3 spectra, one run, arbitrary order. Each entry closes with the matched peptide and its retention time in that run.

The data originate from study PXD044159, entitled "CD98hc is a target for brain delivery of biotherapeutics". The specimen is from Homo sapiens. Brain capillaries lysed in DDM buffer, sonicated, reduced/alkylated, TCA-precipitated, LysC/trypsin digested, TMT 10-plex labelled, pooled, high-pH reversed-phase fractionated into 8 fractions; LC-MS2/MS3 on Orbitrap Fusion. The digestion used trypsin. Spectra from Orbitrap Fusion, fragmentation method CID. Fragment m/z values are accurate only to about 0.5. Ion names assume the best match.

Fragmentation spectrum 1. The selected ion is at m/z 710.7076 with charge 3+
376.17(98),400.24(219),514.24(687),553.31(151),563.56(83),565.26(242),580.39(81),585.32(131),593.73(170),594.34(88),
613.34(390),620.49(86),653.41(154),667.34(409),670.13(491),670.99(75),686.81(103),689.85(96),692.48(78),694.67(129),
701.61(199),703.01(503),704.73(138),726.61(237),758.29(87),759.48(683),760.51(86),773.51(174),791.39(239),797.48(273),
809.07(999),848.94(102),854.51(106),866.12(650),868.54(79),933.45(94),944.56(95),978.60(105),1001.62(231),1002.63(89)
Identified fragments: 400.24 (y3 +PQR), 613.34 (y5 +VN), 726.61 (y6 +L), 797.48 (y7 +A), 944.56 (y8 +F), 773.51 (y14 2+), 585.32 (b3 +[TMT6plex]-HFA), 854.51 (b6 +PGD), 593.73 (b9 2+ +FQG), 667.34 (b10 2+ +F), 703.01 (b11 2+ +A), 759.48 (b12 2+ +L), 866.12 (b14 2+ +VN), 978.60 (b16 2+ +PQ), 514.24 (y4 or b2), 565.26 (b8 2+ or y10 2+), 809.07 (y15 2+ or b13 2+), 1001.62 (y9 or b7), 704.73 (p-H2O 3+)
Call: [TMT6plex]-HFAPGDFQGFALVNPQR
Confidence: confident
RT (min): 126.4

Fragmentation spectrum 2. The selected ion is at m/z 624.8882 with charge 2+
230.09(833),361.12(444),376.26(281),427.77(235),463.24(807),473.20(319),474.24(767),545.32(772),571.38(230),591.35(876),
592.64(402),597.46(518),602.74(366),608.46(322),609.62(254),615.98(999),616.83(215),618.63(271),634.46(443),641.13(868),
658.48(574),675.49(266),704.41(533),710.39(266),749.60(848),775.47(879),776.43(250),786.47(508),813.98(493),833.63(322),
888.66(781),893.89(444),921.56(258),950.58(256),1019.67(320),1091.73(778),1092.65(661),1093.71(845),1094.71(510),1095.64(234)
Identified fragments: 376.26 (y1 +K[TMT6plex]), 463.24 (y2 +S), 591.35 (y3 +Q), 704.41 (y4 +I), 775.47 (y5 +A), 888.66 (y6 +L), 361.12 (b1 +[TMT6plex]-M), 474.24 (b2 +L), 545.32 (b3 +A), 658.48 (b4 +I), 786.47 (b5 +Q), 615.98 (p-H2O 2+), 776.43 (y5 13C)
Call: [TMT6plex]-MLAIQSK[TMT6plex]
Confidence: confident
RT (min): 86.7

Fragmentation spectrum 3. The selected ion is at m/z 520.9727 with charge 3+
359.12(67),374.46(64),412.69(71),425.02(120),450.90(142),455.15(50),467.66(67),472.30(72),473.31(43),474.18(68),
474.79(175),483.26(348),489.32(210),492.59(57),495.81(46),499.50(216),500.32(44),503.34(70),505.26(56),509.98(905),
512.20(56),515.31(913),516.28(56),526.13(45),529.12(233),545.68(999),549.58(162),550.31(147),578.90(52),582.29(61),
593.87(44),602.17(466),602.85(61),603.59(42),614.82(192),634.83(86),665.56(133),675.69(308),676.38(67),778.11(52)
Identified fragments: 425.02 (y5 2+), 474.79 (y6 2+ +V), 509.98 (y7 2+ +A), 545.68 (y8 2+ +A), 602.17 (y9 2+ +L), 675.69 (y10 2+ +F), 450.90 (y10 3+), 483.26 (y11 3+ +P), 359.12 (b3 +NPF), 472.30 (b4 +L)
Call: NPFLAAVTTNRK[TMT6plex]
Confidence: confident
RT (min): 68.5